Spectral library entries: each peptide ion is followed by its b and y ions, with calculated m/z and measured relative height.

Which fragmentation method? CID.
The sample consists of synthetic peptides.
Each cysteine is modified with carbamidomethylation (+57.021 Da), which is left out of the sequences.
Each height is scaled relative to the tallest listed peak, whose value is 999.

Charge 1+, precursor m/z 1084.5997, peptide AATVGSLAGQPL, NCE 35
600.3351 60 b7+
671.3723 100 b8+
728.3937 50 b9+
742.4094 30 y8+
841.4778 20 y9+
856.4523 999 b10+
942.5255 20 y10+
953.5051 30 b11+

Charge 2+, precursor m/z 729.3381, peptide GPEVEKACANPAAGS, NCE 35
234.1084 10 y3+
284.1241 50 b3+
383.1925 50 b4+
402.1983 569 y5+
512.2351 150 b5+
516.2413 200 y6+
528.7426 20 b10++
577.2690 70 b11++
587.2784 90 y7+
587.7797 20 y12++
612.7875 310 b12++
640.3301 340 b6+
648.3061 879 b13++
676.8168 440 b14++
700.8274 10 y14++
711.3672 360 b7+
747.3090 110 y8+
818.3461 120 y9+
871.3978 230 b8+
942.4349 410 b9+
946.4411 170 y10+
1056.4779 999 b10+
1075.4836 160 y11+
1153.5306 10 b11+
1174.5521 60 y12+
1224.5677 130 b12+
1295.6049 10 b13+
1303.5947 10 y13+

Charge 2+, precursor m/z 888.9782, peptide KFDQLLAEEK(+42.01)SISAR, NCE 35
333.1881 70 y3+
391.1976 150 b3+
416.7298 10 y7++
446.2722 40 y4+
516.7697 30 y9++
519.2562 20 b4+
533.3042 170 y5+
573.3117 20 y10++
629.8537 30 y11++
632.3402 110 b5+
666.3457 30 b11++
703.4097 260 y6+
745.4243 200 b6+
766.4037 110 b13++
816.4614 190 b7+
824.9307 100 y14++
832.4523 400 y7+
945.5040 110 b8+
961.4949 470 y8+
1032.5320 999 y9+
1074.5466 100 b9+
1145.6161 719 y10+
1244.6521 90 b10+
1258.7002 230 y11+
1331.6842 30 b11+
1386.7587 280 y12+
1444.7682 110 b12+
1501.7856 160 y13+
1531.8003 20 b13+
1602.8374 40 b14+
1648.8541 90 y14+

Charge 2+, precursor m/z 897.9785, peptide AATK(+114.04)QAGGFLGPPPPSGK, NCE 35
388.2191 80 y4+
425.2451 20 y9++
473.7407 10 b9++
485.2718 250 y5+
486.2671 100 b4+
498.7793 30 y10++
555.8007 20 y12++
582.3246 320 y6+
614.3256 150 b5+
655.8462 10 b13++
679.3774 909 y7+
685.3628 230 b6+
704.3726 10 b14++
736.3988 999 y8+
742.3842 110 b7+
752.8990 10 b15++
776.4175 190 y15++
796.4150 30 b16++
799.4057 100 b8+
824.9257 40 b17++
826.9414 390 y16++
849.4828 390 y9+
862.4600 40 y17++
946.4741 200 b9+
996.5513 170 y10+
1053.5728 240 y11+
1059.5582 589 b10+
1110.5942 739 y12+
1116.5796 649 b11+
1181.6313 549 y13+
1213.6324 180 b12+
1309.6899 270 y14+
1310.6852 220 b13+
1407.7379 90 b14+
1504.7906 20 b15+
1551.8278 10 y15+
1591.8228 30 b16+
1648.8442 20 b17+

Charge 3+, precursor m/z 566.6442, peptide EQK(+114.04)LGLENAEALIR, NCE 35
175.1190 100 y1+
201.1472 20 y3++
236.6657 20 y4++
258.1085 20 b2+
288.2030 340 y2+
301.1870 20 y5++
336.7056 40 y6++
392.2216 140 b6++
393.7271 200 y7++
401.2871 400 y3+
456.7429 40 b7++
458.2484 160 y8++
472.3242 739 y4+
500.2463 60 b3+
513.7643 100 b8++
514.7904 30 y9++
543.3011 220 y10++
549.2829 420 b9++
599.8431 170 y11++
601.3668 999 y5+
613.8042 160 b10++
649.3228 100 b11++
670.3519 30 b5+
672.4039 310 y6+
705.8648 50 b12++
720.9121 260 y12++
762.4069 90 b13++
783.4359 80 b6+
786.4468 360 y7+
912.4785 40 b7+
915.4894 70 y8+

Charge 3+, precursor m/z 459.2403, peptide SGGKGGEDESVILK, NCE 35
145.0608 120 b2+
147.1128 80 y1+
187.1441 30 y3++
202.0822 10 b3+
236.6783 20 y4++
260.1969 190 y2+
280.1943 60 y5++
287.1350 110 b7++
330.1772 70 b4+
344.6485 390 b8++
373.2809 360 y3+
387.1987 10 b5+
402.2291 230 y7++
409.1698 519 b9++
444.2201 170 b6+
452.6858 70 b10++
472.3493 290 y4+
502.2200 60 b11++
523.7719 30 y10++
558.7620 90 b12++
559.3813 999 y5+
573.2627 260 b7+
587.8193 20 y11++
615.3041 70 b13++
616.3301 709 y12++
644.8408 709 y13++
688.2897 450 b8+
803.4509 110 y7+
817.3323 70 b9+
904.3643 40 b10+
1003.4327 40 b11+
1116.5167 30 b12+

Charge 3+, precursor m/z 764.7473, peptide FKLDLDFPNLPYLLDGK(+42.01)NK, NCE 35
244.6450 10 y4++
261.1557 70 y2+
276.1707 20 b2+
358.7005 10 y6++
389.2547 10 b3+
415.2425 20 y7++
431.2613 30 y3+
488.2827 300 y4+
488.7606 80 b8++
504.2816 20 b4+
545.7820 979 b9++
601.8426 100 y10++
602.3240 819 b10++
603.3097 759 y5+
617.3657 60 b5+
650.8505 160 b11++
658.8641 20 y11++
707.3904 340 y12++
716.3937 649 y6+
732.3926 430 b6+
780.9247 160 y13++
788.9241 490 b13++
829.4778 340 y7+
838.4381 40 y14++
845.4662 529 b14++
879.4611 390 b7+
894.9802 70 y15++
902.9796 360 b15++
931.4904 40 b16++
952.4937 10 y16++
976.5139 10 b8+
992.5411 200 y8+
1009.0356 50 y17++
1016.5432 130 b17++
1073.5646 200 b18++
1089.5939 999 y9+
1090.5568 729 b9+
1202.6780 30 y10+
1203.6409 639 b10+
1316.7208 10 y11+
1463.7570 20 b12+

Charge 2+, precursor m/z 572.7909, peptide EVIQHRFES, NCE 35
229.1183 150 b2+
235.0925 10 y2+
338.1641 20 y5++
342.2024 40 b3+
382.1609 40 y3+
402.1934 70 y6++
455.7483 120 b7++
458.7354 519 y7++
470.2609 20 b4+
508.2696 140 y8++
520.2696 999 b8++
538.2620 270 y4+
607.3198 80 b5+
675.3209 509 y5+
763.4210 90 b6+
803.3795 330 y6+
910.4894 20 b7+
916.4636 120 y7+

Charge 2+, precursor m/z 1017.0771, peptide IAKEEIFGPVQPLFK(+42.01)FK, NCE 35
294.1812 10 y2+
442.2660 40 b4+
444.7449 10 b8++
464.2867 70 y3+
571.3086 90 b5+
573.3395 20 y9++
611.3552 70 y4+
675.3845 20 y11++
684.3926 210 b6+
724.4392 20 y5+
785.4374 20 b14++
796.4478 10 y13++
821.4920 450 y6+
831.4611 420 b7+
860.9691 30 y14++
870.4902 60 b15++
888.4825 310 b8+
925.0165 190 y15++
944.0244 30 b16++
949.5505 80 y7+
960.5351 50 y16++
1048.6190 20 y8+
1084.6038 140 b10+
1145.6718 619 y9+
1202.6932 999 y10+
1212.6624 260 b11+
1349.7616 729 y11+
1422.7991 60 b13+
1462.8457 180 y12+
1569.8676 120 b14+
1591.8883 80 y13+
1720.9309 60 y14+
1739.9730 110 b15+
1887.0415 20 b16+

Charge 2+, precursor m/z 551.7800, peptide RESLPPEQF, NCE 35
166.0863 50 y1+
294.1448 80 y2+
340.6899 20 b6++
373.1830 20 b3+
405.2112 120 b7++
423.1874 10 y3+
469.2405 619 b8++
486.2671 999 b4+
520.2402 150 y4+
583.3198 80 b5+
617.2930 779 y5+
680.3726 40 b6+
730.3770 20 y6+
809.4152 200 b7+
937.4738 100 b8+

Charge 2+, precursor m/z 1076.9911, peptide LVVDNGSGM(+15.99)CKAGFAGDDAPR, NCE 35
343.2088 300 y3+
458.2358 350 y4+
630.2842 150 y6+
701.3213 200 y7+
806.8458 100 y16++
848.3897 150 y8+
863.8672 999 y17++
889.4084 150 b9+
905.4112 450 y9+
905.8904 150 b18++
921.3807 150 y18++
970.9149 200 y19++
976.4483 450 y10+
1020.4491 50 y20++
1104.5432 100 y11+
1177.5341 50 b11+
1248.5712 100 b12+
1264.5739 150 y12+
1452.6610 100 b14+
1468.6307 50 y14+
1695.7465 200 b17+
1810.7734 400 b18+

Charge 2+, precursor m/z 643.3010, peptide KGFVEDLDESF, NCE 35
253.1183 380 y2+
333.1921 10 b3+
382.1609 40 y3+
432.2605 130 b4+
452.7242 30 b8++
497.1878 100 y4+
517.2455 150 b9++
560.7615 529 b10++
561.3031 400 b5+
610.2719 40 y5+
676.3301 80 b6+
725.2988 80 y6+
789.4141 320 b7+
854.3414 90 y7+
904.4411 260 b8+
953.4099 20 y8+
1033.4836 999 b9+
1120.5157 899 b10+
1157.4998 10 y10+

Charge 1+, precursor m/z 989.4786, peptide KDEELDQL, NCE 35
373.1718 20 b3+
488.2715 30 y4+
502.2144 50 b4+
615.2985 250 b5+
617.3141 30 y5+
730.3254 999 b6+
746.3567 20 y6+
858.3840 490 b7+
861.3836 40 y7+